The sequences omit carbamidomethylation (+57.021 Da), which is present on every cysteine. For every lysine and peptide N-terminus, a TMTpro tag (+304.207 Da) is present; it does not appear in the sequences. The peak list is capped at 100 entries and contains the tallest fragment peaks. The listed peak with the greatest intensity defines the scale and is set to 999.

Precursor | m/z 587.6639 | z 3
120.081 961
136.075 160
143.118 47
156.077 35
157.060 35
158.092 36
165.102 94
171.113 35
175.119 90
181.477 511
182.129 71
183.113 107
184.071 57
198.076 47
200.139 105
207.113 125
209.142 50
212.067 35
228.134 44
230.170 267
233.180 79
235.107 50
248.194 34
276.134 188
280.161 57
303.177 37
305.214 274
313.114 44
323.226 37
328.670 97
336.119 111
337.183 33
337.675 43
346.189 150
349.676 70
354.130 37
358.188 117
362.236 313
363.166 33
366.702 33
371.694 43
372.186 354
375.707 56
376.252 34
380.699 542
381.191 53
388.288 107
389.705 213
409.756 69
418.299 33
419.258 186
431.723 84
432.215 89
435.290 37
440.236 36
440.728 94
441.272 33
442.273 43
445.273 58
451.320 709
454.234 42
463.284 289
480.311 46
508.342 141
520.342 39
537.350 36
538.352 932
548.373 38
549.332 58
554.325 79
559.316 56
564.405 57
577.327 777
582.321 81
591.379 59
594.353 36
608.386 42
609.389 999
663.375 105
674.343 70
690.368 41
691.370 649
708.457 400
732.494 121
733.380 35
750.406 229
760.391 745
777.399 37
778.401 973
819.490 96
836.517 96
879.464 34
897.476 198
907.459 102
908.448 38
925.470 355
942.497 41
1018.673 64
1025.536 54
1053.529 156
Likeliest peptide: GTNNSFQVASK (99%)
Modified residues: only the fixed ones | Molecular formula: C64[13C]14H127N17[15N]4O24 | Monoisotopic mass: 1759.9714 Da | Precursor mass error: -0.9 ppm | Matched intensity: 65% | Bonds covered: 10 of 10 | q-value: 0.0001 | Order not fixed by the main ion series: none
Identified fragments:
mz,ion
451.320,y1
538.352,y2
609.389,y3
708.457,y4
836.517,y5
362.236,b1
463.284,b2
577.327,b3
691.370,b4
778.401,b5
925.470,b6
1053.529,b7
520.342,y2-H2O
591.379,y3-H2O
819.490,y5-NH3
409.756,y5-H2O^2
445.273,b2-H2O
559.316,b3-H2O
674.343,b4-NH3
760.391,b5-H2O
907.459,b6-H2O
908.448,b6-NH3
435.290,a2
549.332,a3
663.375,a4
750.406,a5
897.476,a6
1025.536,a7
143.118,internal VA-CO
171.113,internal VA
200.139,internal QV-CO
207.113,internal SF-CO
228.134,internal QV
235.107,internal SF
276.134,internal FQ
363.166,internal SFQ
120.081,Imm-F
305.214,cleaved tag

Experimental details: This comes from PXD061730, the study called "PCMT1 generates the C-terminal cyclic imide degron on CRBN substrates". Organisms in this study: Homo sapiens and Mus musculus. Sample details: run type: fraction series; material: hippocampus; tmt channels: wild type and Crbn knockout mice (4 each); fraction: 14. Protein digestion was performed with trypsin. Fragmentation was carried out by HCD, with Orbitrap Eclipse as the instrument.